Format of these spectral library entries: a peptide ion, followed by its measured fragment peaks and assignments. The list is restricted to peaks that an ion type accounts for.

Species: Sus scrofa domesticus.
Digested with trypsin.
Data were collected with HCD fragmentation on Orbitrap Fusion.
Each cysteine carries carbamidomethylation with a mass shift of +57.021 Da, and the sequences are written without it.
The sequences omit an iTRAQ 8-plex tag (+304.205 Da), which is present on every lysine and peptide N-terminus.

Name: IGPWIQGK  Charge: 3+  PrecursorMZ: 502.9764
	159.092 [0.215] [Imm-W]
	310.192 [0.058] [y3-NH3++]
	390.297 [0.143] [a1]
	418.292 [0.701] [b1]
	451.314 [0.432] [y1]
	475.314 [1.000] [b2]
	508.336 [0.605] [y2]
	572.371 [0.085] [b3]
	619.370 [0.263] [y3-NH3]
	636.395 [0.176] [y3]
	730.452 [0.396] [a4]
	758.445 [0.447] [b4]
P(correct): 99%

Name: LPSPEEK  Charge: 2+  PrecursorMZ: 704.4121
	356.145 [0.081] [internal-PEE]
	390.297 [0.261] [a1]
	418.292 [1.000] [b1]
	451.314 [0.524] [y1]
	580.355 [0.136] [y2]
	806.453 [0.367] [y4]
	893.490 [0.076] [y5]
	990.537 [0.627] [y6]
P(correct): 98%